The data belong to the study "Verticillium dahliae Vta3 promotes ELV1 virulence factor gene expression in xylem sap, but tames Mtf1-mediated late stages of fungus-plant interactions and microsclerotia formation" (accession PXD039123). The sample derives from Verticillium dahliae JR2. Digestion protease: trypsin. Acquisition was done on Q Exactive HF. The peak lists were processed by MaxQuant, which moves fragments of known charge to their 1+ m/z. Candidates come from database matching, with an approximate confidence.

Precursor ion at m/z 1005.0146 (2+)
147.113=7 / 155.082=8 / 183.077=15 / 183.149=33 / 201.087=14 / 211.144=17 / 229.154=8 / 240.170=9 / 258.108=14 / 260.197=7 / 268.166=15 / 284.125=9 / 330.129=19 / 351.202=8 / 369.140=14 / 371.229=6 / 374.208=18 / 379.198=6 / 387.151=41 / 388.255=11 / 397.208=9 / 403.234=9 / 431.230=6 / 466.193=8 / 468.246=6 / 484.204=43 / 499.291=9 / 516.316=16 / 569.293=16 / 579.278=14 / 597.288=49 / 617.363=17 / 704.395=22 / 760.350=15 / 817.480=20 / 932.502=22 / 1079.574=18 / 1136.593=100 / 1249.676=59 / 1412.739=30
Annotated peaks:
147.113: y1
155.082: internal-GP
183.077: b2-H2O
183.149: internal-PL-CO
201.087: b2
211.144: internal-PL
258.108: internal-AEG
260.197: y2
268.166: internal-GPL
284.125: internal-EGP
330.129: b3
369.140: b4-H2O
371.229: y3-NH3
374.208: internal-PLY
387.151: b4
388.255: y3
397.208: internal-EGPL
431.230: internal-GPLY
466.193: b5-H2O
484.204: b5
499.291: y4-NH3
516.316: y4
569.293: a6
579.278: b6-H2O
597.288: b6
617.363: y5
704.395: y6
760.350: b7
817.480: y7
932.502: y8
1079.574: y9
1136.593: y10
1249.676: y11
1412.739: y12
Match: [+42.0106]-SAEGPLYLGFDLSTQQLK 0.99
Calculated monoisotopic mass: 2008.0153 Da; Mass error: -0.3 ppm; Intensity explained: 94%; Order not shown by the fragments: S1-A2